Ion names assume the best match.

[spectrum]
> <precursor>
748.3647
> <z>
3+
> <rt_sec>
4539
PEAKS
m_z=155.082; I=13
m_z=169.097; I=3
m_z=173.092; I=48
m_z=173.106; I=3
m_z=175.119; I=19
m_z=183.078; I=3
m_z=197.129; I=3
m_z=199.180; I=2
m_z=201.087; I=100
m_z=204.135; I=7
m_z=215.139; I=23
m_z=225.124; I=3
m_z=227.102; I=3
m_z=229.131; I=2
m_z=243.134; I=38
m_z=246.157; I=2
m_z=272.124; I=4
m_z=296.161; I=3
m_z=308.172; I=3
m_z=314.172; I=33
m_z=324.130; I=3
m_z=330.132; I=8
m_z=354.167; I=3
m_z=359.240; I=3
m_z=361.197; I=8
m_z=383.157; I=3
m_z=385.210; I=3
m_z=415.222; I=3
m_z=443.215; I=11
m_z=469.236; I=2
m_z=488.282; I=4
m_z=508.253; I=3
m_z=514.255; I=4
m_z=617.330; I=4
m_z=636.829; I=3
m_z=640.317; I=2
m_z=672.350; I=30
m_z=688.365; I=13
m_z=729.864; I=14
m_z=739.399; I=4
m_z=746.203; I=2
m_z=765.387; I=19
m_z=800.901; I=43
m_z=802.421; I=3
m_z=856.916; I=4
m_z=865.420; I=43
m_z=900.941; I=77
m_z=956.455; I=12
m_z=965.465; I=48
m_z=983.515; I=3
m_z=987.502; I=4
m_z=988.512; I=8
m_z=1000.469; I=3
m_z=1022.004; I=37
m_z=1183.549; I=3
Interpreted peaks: 175.12 is y1 +R, 246.16 is y2 +A, 359.24 is y3 +L, 488.28 is y4 +E, 617.33 is y5 +E, 688.37 is y6 +A, 636.83 is y11++, 672.35 is y12++ +A, 729.86 is y13++ +D, 765.39 is y14++ +A, 800.90 is y15++ +A, 865.42 is y16++ +E, 900.94 is y17++ +A, 965.47 is y18++ +E, 1022.00 is y19++ +L, 201.09 is b2 +AE, 314.17 is b3 +L, 443.22 is b4 +E, 514.26 is b5 +A, 229.13 is y2-NH3, 856.92 is y16-NH3++, 956.46 is y18-H2O++, 183.08 is b2-H2O, 296.16 is b3-H2O, 173.09 is a2, 415.22 is a4, 215.14 is internal EL-CO, 225.12 is internal EL-H2O, 243.13 is internal EL, 272.12 is internal AEA, 330.13 is internal EAE
Top hit: AELEAEAADAGREELAEELAR
Certainty: 99%
Theoretical neutral mass: 2242.0713 Da
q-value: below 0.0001
Source protein: Mucoidy inhibitor MuiA family protein (Pden_2776, A1B5R6)
Protein positions: 171-191
Organism: Paracoccus denitrificans
Observed mass: 2242.072 Da

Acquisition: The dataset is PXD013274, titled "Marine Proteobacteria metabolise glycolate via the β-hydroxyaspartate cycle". Sampled organism(s): Paracoccus denitrificans PD1222. Experimental condition: strain: PD1222; material: cells; time: mid-exponential phase; extract: SDS lysate, tryptic peptides (SP3). Proteolytic enzyme: trypsin. Source instrument: Q Exactive.